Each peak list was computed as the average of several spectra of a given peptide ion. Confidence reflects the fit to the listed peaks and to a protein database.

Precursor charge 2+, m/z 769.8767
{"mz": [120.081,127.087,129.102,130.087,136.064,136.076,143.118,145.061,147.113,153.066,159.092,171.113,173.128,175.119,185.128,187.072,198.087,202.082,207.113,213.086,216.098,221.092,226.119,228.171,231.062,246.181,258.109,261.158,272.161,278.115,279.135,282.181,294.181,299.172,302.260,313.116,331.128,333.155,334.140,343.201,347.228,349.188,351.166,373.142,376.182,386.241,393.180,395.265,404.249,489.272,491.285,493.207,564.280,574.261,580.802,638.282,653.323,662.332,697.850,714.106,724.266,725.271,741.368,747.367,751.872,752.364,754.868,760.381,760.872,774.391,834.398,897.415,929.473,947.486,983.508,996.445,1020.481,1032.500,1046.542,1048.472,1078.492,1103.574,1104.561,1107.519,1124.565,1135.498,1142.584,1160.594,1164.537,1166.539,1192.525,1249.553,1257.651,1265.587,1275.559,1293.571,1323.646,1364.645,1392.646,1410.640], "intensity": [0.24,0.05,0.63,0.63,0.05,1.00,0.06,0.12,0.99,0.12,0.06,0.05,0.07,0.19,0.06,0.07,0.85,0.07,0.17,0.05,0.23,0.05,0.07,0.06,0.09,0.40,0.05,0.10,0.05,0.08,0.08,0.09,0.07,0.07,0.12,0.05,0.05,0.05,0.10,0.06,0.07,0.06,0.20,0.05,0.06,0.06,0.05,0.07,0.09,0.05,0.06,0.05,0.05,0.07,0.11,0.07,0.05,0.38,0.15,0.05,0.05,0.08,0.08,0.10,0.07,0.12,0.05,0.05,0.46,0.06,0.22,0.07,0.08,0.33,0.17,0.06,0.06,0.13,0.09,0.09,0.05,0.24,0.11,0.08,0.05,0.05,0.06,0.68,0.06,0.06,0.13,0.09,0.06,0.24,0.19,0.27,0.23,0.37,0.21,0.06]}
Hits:
1. GSAYGGVLSSFSGTVK plus a sodium ion in place of a proton (+21.982 Da), site not determined, probability 0.99
Identified fragments:
ion	m/z
immonium F	120.081
immonium Y	136.076
b2	145.061
b3-H2O	198.087
b3	216.098
internal YGG	278.115
internal FSGT	393.180
b6	493.207
b7-H2O	574.261
y12 2+	580.802
y13-H2O 2+	653.323
y13 2+	662.332
y14 2+	697.850
y15 2+	741.368
y7	747.367
precursor-H2O 2+	760.872
y8	834.398
y9-H2O	929.473
y9	947.486
y10	1046.542
y11	1103.574
y11 isotope	1104.561
y12-H2O	1142.584
y12	1160.594

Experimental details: In terms of species, the sample is from Escherichia coli. How were the ions fragmented? By HCD.